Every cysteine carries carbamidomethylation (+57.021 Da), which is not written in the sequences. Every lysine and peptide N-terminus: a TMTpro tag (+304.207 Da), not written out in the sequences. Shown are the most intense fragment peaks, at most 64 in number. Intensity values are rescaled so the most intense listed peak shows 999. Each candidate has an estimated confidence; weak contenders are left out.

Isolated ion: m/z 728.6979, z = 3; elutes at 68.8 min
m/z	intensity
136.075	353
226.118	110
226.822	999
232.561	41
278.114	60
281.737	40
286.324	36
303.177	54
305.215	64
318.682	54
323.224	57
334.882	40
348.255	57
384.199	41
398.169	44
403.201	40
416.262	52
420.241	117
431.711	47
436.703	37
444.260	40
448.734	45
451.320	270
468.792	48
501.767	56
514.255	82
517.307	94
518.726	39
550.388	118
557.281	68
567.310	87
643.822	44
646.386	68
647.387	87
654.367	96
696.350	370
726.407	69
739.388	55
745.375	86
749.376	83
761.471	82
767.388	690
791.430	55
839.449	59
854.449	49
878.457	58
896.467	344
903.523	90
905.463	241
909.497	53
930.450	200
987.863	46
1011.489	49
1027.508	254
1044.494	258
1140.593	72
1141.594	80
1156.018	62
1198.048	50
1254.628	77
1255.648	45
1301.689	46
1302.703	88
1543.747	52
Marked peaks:
y2	303.177
y3	416.262
y4	517.307
y5	654.367
y7	839.449
y8	896.467
y8^2	448.734
y9	1027.508
y9^2	514.255
y10	1140.593
y11	1254.628
b1	420.241
b2	567.310
b3	696.350
b4	767.388
b5	930.450
b6	1044.494
y5-H2O^2	318.682
y8-H2O	878.457
b4-H2O	749.376
a4	739.388
internal YN	278.114
Y immonium	136.075
intact tag	305.215
y10 13C	1141.594
What it could be:
1. DFEAYNLMGNAHTLQR: firm, 99%
PTMs: only the fixed ones
Calculated mass: 2183.0754 Da
Error: -1.6 ppm
Explained intensity: 51%
Bond coverage: 13 of 15
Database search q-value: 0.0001

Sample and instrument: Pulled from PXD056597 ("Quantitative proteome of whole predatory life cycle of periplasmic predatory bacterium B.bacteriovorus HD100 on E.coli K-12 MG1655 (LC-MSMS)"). Sampled organism(s): Bdellovibrio bacteriovorus HD100. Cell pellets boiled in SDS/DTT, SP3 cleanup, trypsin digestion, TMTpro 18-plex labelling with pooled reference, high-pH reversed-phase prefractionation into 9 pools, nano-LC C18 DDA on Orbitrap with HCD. Cleaved with trypsin. The instrument was Orbitrap Fusion Lumos.